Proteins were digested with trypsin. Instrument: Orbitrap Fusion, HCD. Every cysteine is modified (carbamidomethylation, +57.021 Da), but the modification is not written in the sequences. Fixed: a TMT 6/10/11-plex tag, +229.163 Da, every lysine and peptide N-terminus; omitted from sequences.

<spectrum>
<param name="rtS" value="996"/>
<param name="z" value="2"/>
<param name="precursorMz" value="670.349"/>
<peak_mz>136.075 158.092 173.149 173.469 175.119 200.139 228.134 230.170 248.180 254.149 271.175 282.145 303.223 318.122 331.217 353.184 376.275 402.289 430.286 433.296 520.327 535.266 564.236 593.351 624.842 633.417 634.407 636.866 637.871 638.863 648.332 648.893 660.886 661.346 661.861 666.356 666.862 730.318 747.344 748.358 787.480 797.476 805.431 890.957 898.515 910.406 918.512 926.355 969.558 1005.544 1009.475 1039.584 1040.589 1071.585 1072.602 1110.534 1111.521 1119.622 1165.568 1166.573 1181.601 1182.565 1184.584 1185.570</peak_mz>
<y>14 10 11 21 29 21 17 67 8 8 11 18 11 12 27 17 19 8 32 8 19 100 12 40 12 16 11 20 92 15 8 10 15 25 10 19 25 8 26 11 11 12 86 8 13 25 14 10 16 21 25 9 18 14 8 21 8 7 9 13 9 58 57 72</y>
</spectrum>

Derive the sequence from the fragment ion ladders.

Precursor m/z 670.349, charge 2+, neutral mass 1338.683 Da.

y series, reading in from the C-terminus, initial value water plus a proton (19.018):
y1 175.119: +156.101 = R
y 535.266: +360.147 = a gap, left open
y 747.344: +212.078 = a gap that may be D + P (this step gives no order)
y 910.406: +163.062 = Y
y 1009.475: +99.069 = V
Remaining mass between the last y ion and MH+: 330.22 = T with the terminal +229.16

b series, N-terminal residue first, counted from a proton (1.007):
b1 331.217: +330.210 = T with the terminal +229.16
b2 430.286: +99.069 = V
b3 593.351: +163.065 = Y
b5 805.431: +212.080 = a gap that may be D + P (this step gives no order)
b6 918.512: +113.081 = L/I
b7 1005.544: +87.032 = S
b8 1165.568: +160.024 = C(+57.02)
End of the b ladder to MH+ - H2O: 156.11 = R

Reading, N- to C-terminus: TVY<212.080>LSCR (unresolved stretches are given as masses). Each L may be isoleucine.

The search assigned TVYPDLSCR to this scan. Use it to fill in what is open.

Gap 212.080 -> PD (212.080)
Whole peptide: calculated 1338.680 Da, measured 1338.683.

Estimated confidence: secure, 99%
Annotated peaks: Imm-Y = 136.075, y1-NH3 = 158.092, y1 = 175.119, cleaved tag = 230.170, a1 = 303.223, y2-NH3 = 318.122, b1 = 331.217, a2 = 402.289, b2 = 430.286, y4 = 535.266, b3 = 593.351, parent-H2O++ = 661.346, y6-NH3 = 730.318, y6 = 747.344, b5 = 805.431, y7 = 910.406, b6 = 918.512, b7 = 1005.544, y8 = 1009.475, b8 = 1165.568, b8 iso1 = 1166.573